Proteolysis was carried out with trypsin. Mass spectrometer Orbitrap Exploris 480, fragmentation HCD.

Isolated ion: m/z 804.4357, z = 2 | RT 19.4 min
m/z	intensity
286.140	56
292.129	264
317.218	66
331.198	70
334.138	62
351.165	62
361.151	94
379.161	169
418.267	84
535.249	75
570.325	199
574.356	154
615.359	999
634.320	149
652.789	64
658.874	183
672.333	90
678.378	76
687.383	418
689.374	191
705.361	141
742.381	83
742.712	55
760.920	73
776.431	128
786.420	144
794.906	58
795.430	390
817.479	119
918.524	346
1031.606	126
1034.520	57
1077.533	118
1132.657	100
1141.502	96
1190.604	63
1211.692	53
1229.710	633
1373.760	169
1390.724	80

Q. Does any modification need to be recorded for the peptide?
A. No modifications to list.

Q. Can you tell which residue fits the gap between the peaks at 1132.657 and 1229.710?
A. Between the peaks lies a gap of 97.053, matching proline (P), for which the residue mass is 97.053.

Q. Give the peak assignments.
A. 317.218 = y3, 418.267 = y4, 574.356 = y6, 817.479 = y8, 918.524 = y9, 1031.606 = y10, 1132.657 = y11, 1229.710 = y12, 615.359 = y12^2+, 658.874 = y13^2+, 1373.760 = y14, 687.383 = y14^2+, 760.920 = y15^2+, 292.129 = b3, 379.161 = b4, 1034.520 = b10, 1190.604 = b12, 1390.724 = b14, 1211.692 = y12-H2O, 678.378 = y14-H2O^2+, 361.151 = b4-H2O, 672.333 = b7-H2O, 351.165 = a4, 795.430 = p-H2O^2+, 286.140 = int SPT

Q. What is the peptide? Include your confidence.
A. SFGSPTITKDGVTVAK - 0.99

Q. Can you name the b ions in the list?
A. b3, b4, b10, b12 and b14.